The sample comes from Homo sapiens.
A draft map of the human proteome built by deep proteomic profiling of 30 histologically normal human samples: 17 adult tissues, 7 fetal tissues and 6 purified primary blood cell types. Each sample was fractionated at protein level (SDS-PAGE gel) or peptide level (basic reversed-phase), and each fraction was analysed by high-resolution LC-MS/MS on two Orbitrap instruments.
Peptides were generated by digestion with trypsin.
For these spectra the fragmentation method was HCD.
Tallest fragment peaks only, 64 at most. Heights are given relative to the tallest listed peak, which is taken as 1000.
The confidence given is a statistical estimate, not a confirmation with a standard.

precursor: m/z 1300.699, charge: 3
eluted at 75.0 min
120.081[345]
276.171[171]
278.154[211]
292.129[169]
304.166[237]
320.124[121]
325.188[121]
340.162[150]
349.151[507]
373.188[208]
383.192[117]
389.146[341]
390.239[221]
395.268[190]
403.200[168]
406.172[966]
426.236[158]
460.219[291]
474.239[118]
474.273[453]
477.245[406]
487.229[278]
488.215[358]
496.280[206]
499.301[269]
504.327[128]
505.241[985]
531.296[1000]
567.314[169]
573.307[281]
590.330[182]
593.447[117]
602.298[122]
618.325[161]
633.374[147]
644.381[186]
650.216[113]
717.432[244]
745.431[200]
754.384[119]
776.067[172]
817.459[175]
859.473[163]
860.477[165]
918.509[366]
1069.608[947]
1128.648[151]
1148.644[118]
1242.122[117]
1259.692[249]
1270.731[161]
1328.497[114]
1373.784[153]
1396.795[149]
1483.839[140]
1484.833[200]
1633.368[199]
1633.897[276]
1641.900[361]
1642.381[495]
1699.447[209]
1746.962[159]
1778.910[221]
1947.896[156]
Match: NSFGVIPSTPLAIHTPLMPNQSIDVSLPLNTLGPVMK at M+1
Posterior probability: 55%
Alternative assignments: NSFGVIPSTPLAIHTPLMPN(deam)QSIDVSLPLNTLGPVMK, probability 20%; NSFGVIPSTPLAIHTPLMPNQ(deam)SIDVSLPLNTLGPVMK, probability 15%
Source protein: AP-2 complex subunit beta (AP2B1, P63010); Protein's organism: Homo sapiens; Observed mass: 3899.075 Da (M+1 peak)
Peak identities for the first candidate:
120.081[345] immonium F
276.171[171] ?
278.154[211] y2
292.129[169] internal SFG
304.166[237] internal FGV
320.124[121] ?
325.188[121] internal PLN
340.162[150] internal PNQ
349.151[507] b3
373.188[208] ?
383.192[117] internal PSTP
389.146[341] b4-17
390.239[221] ?
395.268[190] internal PLAI
403.200[168] ?
406.172[966] b4
426.236[158] internal PLNT
460.219[291] ?
474.239[118] ?
474.273[453] y4
477.245[406] a5
487.229[278] b5-18
488.215[358] b5-17
496.280[206] internal PSTPL
499.301[269] ?
504.327[128] ?
505.241[985] b5
531.296[1000] y5
567.314[169] internal PSTPLA
573.307[281] ?
590.330[182] a6
593.447[117] ?
602.298[122] ?
618.325[161] b6
633.374[147] internal PLAIHT
644.381[186] y6
650.216[113] ?
717.432[244] ?
745.431[200] y7
754.384[119] ?
776.067[172] ?
817.459[175] ?
859.473[163] y8
860.477[165] y8 iso1
918.509[366] ?
1069.608[947] y10
1128.648[151] ?
1148.644[118] ?
1242.122[117] ?
1259.692[249] ?
1270.731[161] ?
1328.497[114] ?
1373.784[153] ?
1396.795[149] ?
1483.839[140] ?
1484.833[200] ?
1633.368[199] ?
1633.897[276] ?
1641.900[361] ?
1642.381[495] ?
1699.447[209] ?
1746.962[159] ?
1778.910[221] ?
1947.896[156] ?